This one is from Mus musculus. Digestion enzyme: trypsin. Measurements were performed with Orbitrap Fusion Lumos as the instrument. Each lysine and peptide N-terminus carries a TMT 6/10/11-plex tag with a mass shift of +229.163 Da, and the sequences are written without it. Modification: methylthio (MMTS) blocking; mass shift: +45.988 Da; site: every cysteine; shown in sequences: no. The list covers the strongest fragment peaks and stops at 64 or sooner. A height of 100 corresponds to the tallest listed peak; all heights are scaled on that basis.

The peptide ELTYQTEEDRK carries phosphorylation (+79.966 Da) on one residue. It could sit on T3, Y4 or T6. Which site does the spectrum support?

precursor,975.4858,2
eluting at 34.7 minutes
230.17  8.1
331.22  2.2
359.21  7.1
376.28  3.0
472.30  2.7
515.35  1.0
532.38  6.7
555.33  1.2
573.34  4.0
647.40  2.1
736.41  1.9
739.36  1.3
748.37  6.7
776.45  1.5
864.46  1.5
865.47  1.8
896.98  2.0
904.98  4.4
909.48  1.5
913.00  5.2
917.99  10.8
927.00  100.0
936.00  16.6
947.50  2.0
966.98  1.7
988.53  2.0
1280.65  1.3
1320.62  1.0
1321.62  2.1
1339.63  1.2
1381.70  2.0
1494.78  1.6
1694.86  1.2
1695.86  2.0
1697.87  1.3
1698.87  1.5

It sits on T6: ELTYQT[+79.9663]EEDRK. The ion evidence from b4 at 736.41 and b5 at 864.46 matches a modified T6 and not a modification on Y4. Localization to T6 is in line with b3 at 573.34, b4 at 736.41 and b5 at 864.46; localization to T3 is not.

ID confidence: confident
Labelled peaks: 376.28 (y1), 532.38 (y2), 647.40 (y3), 776.45 (y4), 359.21 (b1), 472.30 (b2), 573.34 (b3), 736.41 (b4), 864.46 (b5), 515.35 (y2-NH3), 988.53 (y6-H3PO4), 555.33 (b3-H2O), 947.50 (b6-H3PO4), 1320.62 (b9-H3PO4), 331.22 (a1), 966.98 (p-NH3++), 230.17 (cleaved tag)